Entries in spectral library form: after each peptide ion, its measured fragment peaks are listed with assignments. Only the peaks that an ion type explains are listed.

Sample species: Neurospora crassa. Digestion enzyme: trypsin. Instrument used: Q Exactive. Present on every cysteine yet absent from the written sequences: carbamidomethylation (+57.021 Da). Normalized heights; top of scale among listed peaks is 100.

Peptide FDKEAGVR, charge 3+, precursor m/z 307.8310
• 120.08   100 = imm(F)
• 129.10   45 = internal GV-CO
• 531.29   25 = y5
• 402.25   21 = y4
• 175.12   17 = y1
• 331.21   13 = y3
• 513.28   10 = y5-H2O
• 158.09   6 = y1-NH3
• 244.13   4 = internal DK
• 355.16   3 = internal DKE-H2O
• 157.10   3 = internal GV
• 274.19   3 = y2
• 314.19   3 = y3-NH3
• 330.20   2 = y6^2
• 321.68   2 = y6-NH3^2
• 112.09   2 = imm(R-NH3)
• 102.06   2 = imm(E)
• 373.17   2 = internal DKE
• 257.16   1 = y2-NH3
Estimated confidence: 99%

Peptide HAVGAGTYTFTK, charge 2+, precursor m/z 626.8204
• 110.07   100 = imm(H)
• 209.10   95 = b2
• 181.11   50 = a2
• 129.10   49 = y1-H2O
• 290.16   35 = b3-H2O
• 120.08   28 = imm(F)
• 248.16   21 = y2
• 147.11   20 = y1
• 136.08   18 = imm(Y)
• 496.28   13 = y4
• 130.09   12 = y1-NH3
• 395.23   12 = y3
• 1044.54   11 = y10
• 945.47   10 = y9
• 594.30   9 = b7
• 308.17   8 = b3
• 659.34   7 = y5
• 840.40   7 = b9-H2O
• 230.15   6 = y2-H2O
• 757.36   5 = b8
• 576.29   5 = b7-H2O
• 221.13   5 = internal TF-CO
• 1115.56   5 = y11
• 247.11   5 = internal TY-H2O
• 249.12   4 = internal TF
• 817.40   4 = y7
• 739.34   4 = b8-H2O
• 436.23   4 = b5
• 493.25   4 = b6
• 228.13   4 = internal AVG
• 858.41   3 = b9
• 365.19   3 = b4
• 143.12   3 = internal AV-CO
• 1026.51   3 = y10-H2O
• 212.10   2 = internal AGT-H2O
• 287.14   2 = internal GAGT
• 265.12   2 = internal TY
• 888.45   1 = y8
• 987.45   1 = b10-H2O
• 420.70   1 = b9-H2O^2
• 230.11   1 = internal AGT
• 171.11   1 = internal AV
• 370.18   1 = b8-H2O^2
• 478.27   1 = y4-H2O
• 377.22   1 = y3-H2O
• 186.09   1 = internal GAG
• 237.12   1 = internal TY-CO
• 927.46   1 = y9-H2O
Estimated confidence: 99%

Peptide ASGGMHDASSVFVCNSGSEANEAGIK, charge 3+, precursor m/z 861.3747
• 120.08   100 = imm(F)
• 260.20   41 = y2
• 982.41   34 = b11-H2O
• 1000.42   32 = b11
• 1147.49   31 = b12
• 975.48   31 = y10
• 147.11   26 = y1
• 883.34   24 = b10-H2O
• 388.26   21 = y4
• 133.04   21 = imm(C(cam))
• 129.10   21 = y1-H2O
• 1062.51   19 = y11
• 702.38   19 = y7
• 901.34   15 = b10
• 918.47   13 = y9
• 317.22   13 = y3
• 1336.58   12 = y13
• 130.09   12 = y1-NH3
• 631.34   12 = y6
• 1176.55   12 = y12
• 727.29   11 = b8
• 831.43   11 = y8
• 1246.55   10 = b13
• 656.24   9 = b7
• 517.30   9 = y5
• 814.31   9 = b9
• 1159.52   8 = y12-NH3
• 242.19   8 = y2-H2O
• 362.11   7 = internal CNS
• 110.07   6 = imm(H)
• 1319.56   6 = y13-NH3
• 491.71   6 = b11-H2O^2
• 442.17   6 = b10-H2O^2
• 565.24   5 = b12-H2O^2
• 202.08   5 = internal SGG
• 1129.46   5 = b12-H2O
Estimated confidence: 99%